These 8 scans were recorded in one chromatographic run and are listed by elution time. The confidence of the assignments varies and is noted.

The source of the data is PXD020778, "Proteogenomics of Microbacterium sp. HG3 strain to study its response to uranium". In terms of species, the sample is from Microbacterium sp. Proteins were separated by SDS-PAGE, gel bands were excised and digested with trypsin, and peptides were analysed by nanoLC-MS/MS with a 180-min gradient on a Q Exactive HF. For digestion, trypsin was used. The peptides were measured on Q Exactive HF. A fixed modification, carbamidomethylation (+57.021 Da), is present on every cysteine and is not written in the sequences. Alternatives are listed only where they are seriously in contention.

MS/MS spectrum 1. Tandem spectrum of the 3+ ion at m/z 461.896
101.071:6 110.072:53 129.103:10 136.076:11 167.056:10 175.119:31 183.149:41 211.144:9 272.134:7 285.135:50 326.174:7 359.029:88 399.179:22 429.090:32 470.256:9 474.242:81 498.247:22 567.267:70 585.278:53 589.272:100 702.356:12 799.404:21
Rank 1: HFGGVSPIN(+0.98)GQNR - 0.99
Bond coverage: 8 of 12
Peaks accounted for:
| m/z | ion |
|---|---|
| 175.119 | y1 |
| 474.242 | y4 |
| 589.272 | y5 |
| 702.356 | y6 |
| 799.404 | y7 |
| 285.135 | b2 |
| 399.179 | b4 |
| 498.247 | b5 |
| 585.278 | b6 |
| 272.134 | y2-NH3 |
| 567.267 | b6-H2O |
| 183.149 | PI-CO internal |
| 211.144 | PI internal |
| 326.174 | PIN(+0.98) internal |
| 101.071 | immonium Q |
| 110.072 | immonium H |

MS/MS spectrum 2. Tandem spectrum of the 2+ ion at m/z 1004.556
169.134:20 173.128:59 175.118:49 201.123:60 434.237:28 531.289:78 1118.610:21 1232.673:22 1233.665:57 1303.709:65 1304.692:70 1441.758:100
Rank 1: TVLGPVHANFVLLDEINR isolated at M+1 - 0.50 or TVLGPVHAN(+0.98)FVLLDEINR - 0.35
The 1 Da shift has two readings: isotope or deamidation.
Peaks accounted for (best match):
| m/z | ion |
|---|---|
| 175.118 | y1 |
| 531.289 | y4 |
| 1118.610 | y9 |
| 1232.673 | y10 |
| 1303.709 | y11 |
| 201.123 | b2 |
| 173.128 | a2 |

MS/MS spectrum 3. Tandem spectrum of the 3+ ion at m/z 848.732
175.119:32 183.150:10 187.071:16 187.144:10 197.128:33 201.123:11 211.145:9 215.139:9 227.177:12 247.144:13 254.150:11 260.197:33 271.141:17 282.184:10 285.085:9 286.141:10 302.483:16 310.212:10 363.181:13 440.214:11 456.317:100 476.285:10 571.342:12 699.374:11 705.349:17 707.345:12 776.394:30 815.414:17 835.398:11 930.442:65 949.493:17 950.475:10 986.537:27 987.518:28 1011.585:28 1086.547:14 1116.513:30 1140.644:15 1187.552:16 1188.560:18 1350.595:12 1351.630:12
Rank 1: ATVDAYDGSVTLYAWDDEDPVLK isolated at M+1 - 0.90
Bond coverage: 7 of 22
Peaks accounted for:
| m/z | ion |
|---|---|
| 260.197 | y2 |
| 456.317 | y4 |
| 571.342 | y5 |
| 815.414 | y7 |
| 930.442 | y8 |
| 1116.513 | y9 |
| 1187.552 | y10 |
| 254.150 | b3-H2O |
| 440.214 | b5-H2O |
| 286.141 | VDA internal |
| 310.212 | PVL internal |
| 1188.560 | y10 M+1 |

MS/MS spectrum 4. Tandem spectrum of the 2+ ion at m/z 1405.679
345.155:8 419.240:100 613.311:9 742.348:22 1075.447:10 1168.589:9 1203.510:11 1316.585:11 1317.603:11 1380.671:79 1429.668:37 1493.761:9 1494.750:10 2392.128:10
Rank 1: GFASIHESDMQLIPDVTTAYVDPFR isolated at M+1 - 0.90
Bond coverage: 8 of 24
Peaks accounted for:
| m/z | ion |
|---|---|
| 419.240 | y3 |
| 1168.589 | y10 |
| 1380.671 | y12 |
| 1493.761 | y13 |
| 613.311 | b6 |
| 742.348 | b7 |
| 1075.447 | b10 |
| 1203.510 | b11 |
| 1316.585 | b12 |
| 1429.668 | b13 |
| 345.155 | b4-H2O |

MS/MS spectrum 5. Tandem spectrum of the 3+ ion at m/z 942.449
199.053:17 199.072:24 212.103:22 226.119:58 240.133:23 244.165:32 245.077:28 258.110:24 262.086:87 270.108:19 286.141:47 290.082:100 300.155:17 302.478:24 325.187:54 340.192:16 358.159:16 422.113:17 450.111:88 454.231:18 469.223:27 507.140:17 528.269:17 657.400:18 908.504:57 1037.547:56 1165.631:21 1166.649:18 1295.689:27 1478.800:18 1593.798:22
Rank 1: CECGPQLDSALDAIEKEGGIVIYMR isolated at M+1 - 0.85 or something unlisted - 0.15
Bond coverage: 8 of 24; Protein match: Bifunctional 3,4-dihydroxy-2-butanone-4-phosphate synthase/GTP cyclohydrolase II (NMQ05_12355, A0ACD4B2Z0)
Peaks accounted for:
| m/z | ion |
|---|---|
| 469.223 | y3 |
| 908.504 | y8 |
| 1037.547 | y9 |
| 1165.631 | y10 |
| 1478.800 | y13 |
| 290.082 | b2 |
| 450.111 | b3 |
| 507.140 | b4 |
| 262.086 | a2 |
| 422.113 | a3 |
| 226.119 | PQ internal |
| 300.155 | ALD internal |
| 454.231 | PQLD internal |

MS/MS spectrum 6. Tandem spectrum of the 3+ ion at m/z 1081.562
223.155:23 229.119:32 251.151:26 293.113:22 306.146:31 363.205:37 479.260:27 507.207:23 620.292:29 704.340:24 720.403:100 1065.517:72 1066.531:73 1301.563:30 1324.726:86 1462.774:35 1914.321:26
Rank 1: EYVDLVASWGPALLGHAHPEIVAAVQEAAAR isolated at M+2 - 0.60 or something unlisted - 0.40
Peaks accounted for:
| m/z | ion |
|---|---|
| 1324.726 | y13 |
| 293.113 | b2 |
| 507.207 | b4 |
| 620.292 | b5 |

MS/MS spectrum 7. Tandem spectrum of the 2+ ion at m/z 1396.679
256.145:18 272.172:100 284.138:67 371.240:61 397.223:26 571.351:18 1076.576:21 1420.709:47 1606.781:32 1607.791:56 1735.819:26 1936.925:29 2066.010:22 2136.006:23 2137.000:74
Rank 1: unassigned

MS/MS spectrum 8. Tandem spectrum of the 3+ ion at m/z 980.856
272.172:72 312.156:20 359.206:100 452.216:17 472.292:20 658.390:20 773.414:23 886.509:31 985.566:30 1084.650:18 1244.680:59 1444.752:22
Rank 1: TLPVDGTVVGDDVGAVGAACVVLDSVLSPR isolated at M+2 - 0.90
Bond coverage: 9 of 29
Peaks accounted for:
| m/z | ion |
|---|---|
| 272.172 | y2 |
| 359.206 | y3 |
| 472.292 | y4 |
| 658.390 | y6 |
| 773.414 | y7 |
| 886.509 | y8 |
| 985.566 | y9 |
| 1084.650 | y10 |
| 1244.680 | y11 |
| 312.156 | PVD internal |